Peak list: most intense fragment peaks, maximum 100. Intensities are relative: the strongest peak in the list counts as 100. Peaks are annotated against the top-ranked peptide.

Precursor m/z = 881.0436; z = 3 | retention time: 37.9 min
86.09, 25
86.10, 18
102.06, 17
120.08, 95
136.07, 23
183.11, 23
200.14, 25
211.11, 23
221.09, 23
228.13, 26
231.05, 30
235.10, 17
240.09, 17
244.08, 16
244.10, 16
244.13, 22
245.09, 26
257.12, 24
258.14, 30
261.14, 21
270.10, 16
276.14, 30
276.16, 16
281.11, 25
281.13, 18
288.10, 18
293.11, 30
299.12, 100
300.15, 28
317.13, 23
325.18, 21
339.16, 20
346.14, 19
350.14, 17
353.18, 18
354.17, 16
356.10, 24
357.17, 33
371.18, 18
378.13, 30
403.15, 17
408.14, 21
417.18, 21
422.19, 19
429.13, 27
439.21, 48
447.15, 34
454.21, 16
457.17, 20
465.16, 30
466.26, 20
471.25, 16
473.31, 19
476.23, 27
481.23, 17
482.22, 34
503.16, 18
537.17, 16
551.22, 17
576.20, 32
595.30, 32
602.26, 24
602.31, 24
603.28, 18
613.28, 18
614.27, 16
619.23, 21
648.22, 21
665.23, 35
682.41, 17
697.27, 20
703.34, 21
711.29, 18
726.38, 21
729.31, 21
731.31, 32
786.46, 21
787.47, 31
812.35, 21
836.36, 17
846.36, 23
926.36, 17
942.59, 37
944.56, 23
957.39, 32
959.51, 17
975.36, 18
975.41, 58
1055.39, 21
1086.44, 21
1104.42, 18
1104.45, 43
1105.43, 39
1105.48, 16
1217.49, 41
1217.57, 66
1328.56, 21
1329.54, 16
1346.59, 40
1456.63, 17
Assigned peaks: 136.07 (Y immonium); 211.11 (y3-H2O++); 258.14 (y2-H2O); 276.16 (y2); 300.15 (GEL internal); 350.14 (a3); 357.17 (GGEL internal); 378.13 (b3); 408.14 (DEY internal); 422.19 (y3-NH3); 439.21 (y3); 447.15 (b4-H2O); 465.16 (b4); 503.16 (EEDE internal); 576.20 (b5-H2O); 665.23 (b6); 731.31 (y5); 846.36 (y6); 926.36 (b9); 957.39 (y7-H2O); 1055.39 (b10); 1086.44 (y8-H2O); 1104.45 (y8); 1328.56 (y10-NH3); 1456.63 (y11-NH3)
Top hit: DDFSEAFGGELQQLEEDEYYEK
Probability correct: 90%
Other possibilities: none found
Calculated monoisotopic mass: 2640.1028 Da
Backbone bonds with an ion: 10 of 21
Measured neutral mass: 2640.109 Da
Residues the ladder does not order: D1-F3, E5-A6, F7-G9, L11-L14, E18-Y19, E21-K22

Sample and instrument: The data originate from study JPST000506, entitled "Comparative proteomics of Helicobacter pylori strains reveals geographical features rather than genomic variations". The enzyme used for digestion was trypsin.